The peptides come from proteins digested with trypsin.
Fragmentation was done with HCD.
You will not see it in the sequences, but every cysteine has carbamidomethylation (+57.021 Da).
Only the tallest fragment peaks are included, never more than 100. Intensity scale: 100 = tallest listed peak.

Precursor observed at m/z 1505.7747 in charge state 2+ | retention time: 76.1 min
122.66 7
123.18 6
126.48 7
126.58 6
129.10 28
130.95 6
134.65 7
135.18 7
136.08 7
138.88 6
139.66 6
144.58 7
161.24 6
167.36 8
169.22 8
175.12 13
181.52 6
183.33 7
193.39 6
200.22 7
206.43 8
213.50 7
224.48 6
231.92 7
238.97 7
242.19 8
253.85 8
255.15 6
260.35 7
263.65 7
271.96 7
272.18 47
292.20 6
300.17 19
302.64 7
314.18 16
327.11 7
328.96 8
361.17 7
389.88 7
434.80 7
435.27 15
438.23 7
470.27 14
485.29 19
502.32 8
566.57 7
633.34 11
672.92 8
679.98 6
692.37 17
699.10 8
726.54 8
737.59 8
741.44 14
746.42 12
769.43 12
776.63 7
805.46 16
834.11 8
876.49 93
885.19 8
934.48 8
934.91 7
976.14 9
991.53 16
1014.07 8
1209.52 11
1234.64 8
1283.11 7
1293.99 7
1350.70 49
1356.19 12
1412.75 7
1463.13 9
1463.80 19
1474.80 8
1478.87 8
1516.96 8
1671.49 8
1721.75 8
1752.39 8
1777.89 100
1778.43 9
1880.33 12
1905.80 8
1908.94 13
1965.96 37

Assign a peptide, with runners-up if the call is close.
WLKGQGVYLGMPGCLPVYDALAGEFIR
Match probability: 99%

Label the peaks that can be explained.
1777.89: y16, 876.49: y8, 1350.70: y12, 272.18: a2, 1965.96: y18, 485.29: b4, 300.17: b2, 692.37: y6, 805.46: y7, 314.18: int(KGQ), 991.53: y9, 435.27: y3, 741.44: a7, 1908.94: y17, 175.12: y1, 769.43: b7, 1356.19: y25^2, 242.19: int(LK), 136.08: imm(Y)

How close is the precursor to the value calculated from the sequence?
A theoretical m/z of 1505.7695 puts the error at +3.4 ppm.